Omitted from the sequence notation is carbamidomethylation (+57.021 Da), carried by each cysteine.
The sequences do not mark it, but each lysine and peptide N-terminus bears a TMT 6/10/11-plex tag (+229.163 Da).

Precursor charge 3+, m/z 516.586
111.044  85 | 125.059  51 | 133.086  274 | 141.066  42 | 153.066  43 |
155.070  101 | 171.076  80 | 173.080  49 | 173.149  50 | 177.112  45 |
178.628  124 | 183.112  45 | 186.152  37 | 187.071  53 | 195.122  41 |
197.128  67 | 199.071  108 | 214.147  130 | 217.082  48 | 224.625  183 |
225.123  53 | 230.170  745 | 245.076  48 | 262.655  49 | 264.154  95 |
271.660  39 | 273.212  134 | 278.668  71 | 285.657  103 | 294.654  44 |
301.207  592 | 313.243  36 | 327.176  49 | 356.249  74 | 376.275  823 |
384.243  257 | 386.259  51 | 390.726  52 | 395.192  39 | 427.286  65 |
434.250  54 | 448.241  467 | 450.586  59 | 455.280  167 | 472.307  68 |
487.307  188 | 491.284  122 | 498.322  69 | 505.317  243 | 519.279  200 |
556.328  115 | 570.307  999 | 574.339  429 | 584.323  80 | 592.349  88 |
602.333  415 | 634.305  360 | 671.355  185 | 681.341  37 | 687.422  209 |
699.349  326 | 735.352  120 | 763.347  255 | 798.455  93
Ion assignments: 376.28 (y_1); 505.32 (y_2); 301.21 (b_1); 448.24 (b_2); 519.28 (b_3); 634.31 (b_4); 763.35 (b_5); 487.31 (y_2-H2O); 574.34 (y_3-H3PO4); 687.42 (y_4-H3PO4); 384.24 (b_2-CH4SO); 455.28 (b_3-CH4SO); 570.31 (b_4-CH4SO); 699.35 (b_5-CH4SO); 273.21 (a_1); 491.28 (a_3); 735.35 (a_5); 230.17 (intact tag)
Candidate peptides: {"AM[+15.9949]ADELS[+79.9663]EK": "almost certain, 99%"}
Modified residues: oxidation on M2 and phosphorylation on S7; Intensity explained: 64%; Bonds covered: 7 of 8; Source protein: Caveolin-1 (CAV1, Q03135); Order taken from the database: L6-S7

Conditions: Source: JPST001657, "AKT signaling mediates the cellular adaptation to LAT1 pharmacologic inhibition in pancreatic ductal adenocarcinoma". The sample was prepared from Homo sapiens. The digesting enzyme was trypsin. Source instrument: Q Exactive.